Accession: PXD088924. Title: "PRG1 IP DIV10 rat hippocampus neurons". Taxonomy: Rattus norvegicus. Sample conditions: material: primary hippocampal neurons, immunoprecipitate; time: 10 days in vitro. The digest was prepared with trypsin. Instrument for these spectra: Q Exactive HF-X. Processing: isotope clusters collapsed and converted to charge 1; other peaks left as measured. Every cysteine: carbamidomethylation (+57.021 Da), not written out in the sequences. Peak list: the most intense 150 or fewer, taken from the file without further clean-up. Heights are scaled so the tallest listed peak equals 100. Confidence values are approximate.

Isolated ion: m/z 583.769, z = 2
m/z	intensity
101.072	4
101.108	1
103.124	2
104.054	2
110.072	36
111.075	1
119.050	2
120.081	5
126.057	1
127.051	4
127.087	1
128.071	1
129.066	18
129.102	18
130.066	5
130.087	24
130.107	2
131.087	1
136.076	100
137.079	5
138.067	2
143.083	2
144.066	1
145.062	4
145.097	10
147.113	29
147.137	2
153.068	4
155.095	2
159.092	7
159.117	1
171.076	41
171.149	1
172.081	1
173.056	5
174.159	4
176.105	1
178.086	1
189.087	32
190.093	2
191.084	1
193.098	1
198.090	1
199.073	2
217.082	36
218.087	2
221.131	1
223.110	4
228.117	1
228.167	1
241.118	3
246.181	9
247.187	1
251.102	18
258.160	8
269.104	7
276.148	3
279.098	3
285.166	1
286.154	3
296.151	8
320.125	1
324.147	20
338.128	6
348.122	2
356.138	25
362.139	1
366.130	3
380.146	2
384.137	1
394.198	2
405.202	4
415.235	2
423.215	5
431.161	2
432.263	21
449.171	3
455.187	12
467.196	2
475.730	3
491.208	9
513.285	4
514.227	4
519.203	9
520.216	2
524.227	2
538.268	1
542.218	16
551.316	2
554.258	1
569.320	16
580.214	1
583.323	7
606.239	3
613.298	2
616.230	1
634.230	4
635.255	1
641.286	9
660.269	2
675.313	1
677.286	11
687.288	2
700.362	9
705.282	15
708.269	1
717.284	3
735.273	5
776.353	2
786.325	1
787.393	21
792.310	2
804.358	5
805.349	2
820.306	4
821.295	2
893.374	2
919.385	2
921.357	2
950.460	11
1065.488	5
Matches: {"TDYAM[Oxidation]HWVK": "99%"}
Chemical formula: C53H75N13O15S
Calculated mass: 1165.5226 Da
Matched intensity: 63%
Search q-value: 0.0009
Measured neutral mass: 1165.523 Da
Cleavage: one end was not made by the enzyme
Residues the ladder does not order: A4-M5
What each peak is:
136.076	imm(Y)
217.082	b2
110.072	imm(H)
189.087	a2
147.113	y1
356.138	int AM[Oxidation]H
130.087	y1-NH3
432.263	y3
787.393	y6
324.147	int HW
251.102	int DY-CO
129.102	y1-H2O
569.320	y4
542.218	int AM[Oxidation]HW
950.460	y7
519.203	int YAM[Oxidation]H
246.181	y2
296.151	int HW-CO
258.160	int WV-CO
159.092	imm(W)
137.079	imm(Y) isotope
423.215	int HWV
1065.488	y8
735.273	b6
286.154	int WV
475.730	y7++
279.098	int DY
380.146	b3
104.054	imm(M)
190.093	a2 isotope
218.087	b2 isotope
199.073	b2-H2O
394.198	y6++
130.107	y1-H2O isotope
415.235	y3-NH3
921.357	b7
285.166	y4++
362.139	b3-H2O
580.214	b5-H2O
101.108	imm(K)
111.075	imm(H) isotope